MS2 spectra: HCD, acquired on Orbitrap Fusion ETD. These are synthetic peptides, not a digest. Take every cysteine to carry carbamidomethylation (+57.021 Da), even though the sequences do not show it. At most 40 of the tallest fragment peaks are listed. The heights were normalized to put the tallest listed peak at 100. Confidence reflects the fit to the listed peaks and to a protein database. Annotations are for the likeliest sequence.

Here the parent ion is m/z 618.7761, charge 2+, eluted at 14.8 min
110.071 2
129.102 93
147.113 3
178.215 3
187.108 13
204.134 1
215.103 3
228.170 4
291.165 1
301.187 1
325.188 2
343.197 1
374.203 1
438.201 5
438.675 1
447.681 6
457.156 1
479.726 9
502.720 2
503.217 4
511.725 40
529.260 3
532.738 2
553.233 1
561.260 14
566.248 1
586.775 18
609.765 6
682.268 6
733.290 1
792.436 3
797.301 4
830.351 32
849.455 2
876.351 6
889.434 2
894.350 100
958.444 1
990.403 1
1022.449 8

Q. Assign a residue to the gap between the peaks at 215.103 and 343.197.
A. The peaks are 128.094 apart, matching lysine (K) with residue mass 128.095.

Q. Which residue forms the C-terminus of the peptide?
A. K (lysine).

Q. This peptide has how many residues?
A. Peptide length = 11 residues.

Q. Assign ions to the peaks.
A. y8 (894.350); y1-H2O (129.102); y9++ (511.725); y8-CH4SO (830.351); precursor-CH4SO++ (586.775); y10++ (561.260); a2 (187.108); y9-CH4SO++ (479.726); y9 (1022.449); y6 (682.268); y8++ (447.681); precursor-H2O++ (609.765); y4 (438.201); internal-VK (228.170); y9-NH3++ (503.217); y7 (797.301); y1 (147.113); b2 (215.103); y10-CH4SO++ (529.260); y9-H2O++ (502.720); b3-H2O (325.188); y5 (553.233); internal-PDED (457.156); y2 (204.134); y4-CH4SO (374.203); y3 (291.165); b3 (343.197); y8-H2O++ (438.675); y9-CH4SO (958.444); y7-CH4SO (733.290)

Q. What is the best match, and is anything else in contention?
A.
1. DVKPDEDM[Oxidation]SGK (confident, 99%)

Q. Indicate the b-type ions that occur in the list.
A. b2 and b3.